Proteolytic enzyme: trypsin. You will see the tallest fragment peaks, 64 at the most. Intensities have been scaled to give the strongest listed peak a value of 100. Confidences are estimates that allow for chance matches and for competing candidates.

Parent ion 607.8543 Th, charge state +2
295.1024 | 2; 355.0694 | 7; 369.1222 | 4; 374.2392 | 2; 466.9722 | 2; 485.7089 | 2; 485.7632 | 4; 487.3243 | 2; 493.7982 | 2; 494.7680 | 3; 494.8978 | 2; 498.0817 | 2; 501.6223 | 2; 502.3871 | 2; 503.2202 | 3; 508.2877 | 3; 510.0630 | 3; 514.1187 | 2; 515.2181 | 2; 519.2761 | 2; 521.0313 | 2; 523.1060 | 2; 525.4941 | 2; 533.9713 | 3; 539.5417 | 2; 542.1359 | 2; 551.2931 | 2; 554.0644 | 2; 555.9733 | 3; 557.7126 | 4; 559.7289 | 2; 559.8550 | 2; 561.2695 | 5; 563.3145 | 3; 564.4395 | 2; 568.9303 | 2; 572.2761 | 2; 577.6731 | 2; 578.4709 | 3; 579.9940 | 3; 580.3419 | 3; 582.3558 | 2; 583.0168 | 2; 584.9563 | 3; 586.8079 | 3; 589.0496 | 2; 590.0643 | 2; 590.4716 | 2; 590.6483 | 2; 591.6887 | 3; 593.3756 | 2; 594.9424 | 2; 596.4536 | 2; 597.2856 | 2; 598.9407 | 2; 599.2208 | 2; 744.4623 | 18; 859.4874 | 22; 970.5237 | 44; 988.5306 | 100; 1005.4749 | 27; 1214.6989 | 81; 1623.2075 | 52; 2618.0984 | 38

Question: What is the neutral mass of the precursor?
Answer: Neutral mass: 1213.694 Da; formula: (m/z − 1.00728) × 2.

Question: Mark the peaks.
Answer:
| m/z | ion |
|---|---|
| 374.2392 | y3 +NIK |
| 487.3243 | y4 +L |
| 744.4623 | y6 +EK |
| 859.4874 | y7 +D |
| 988.5306 | y8 +E |
| 494.7680 | y8++ |
| 970.5237 | y8-H2O |
| 485.7632 | y8-H2O++ |
| 1214.6989 | prec |

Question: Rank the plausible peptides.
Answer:
* LIEDEKLNIK [99%]

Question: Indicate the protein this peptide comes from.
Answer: Oxidoreductase (CD630_30180, Q184K9), residues 146 to 155.

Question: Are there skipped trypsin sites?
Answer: 1 missed: after K6.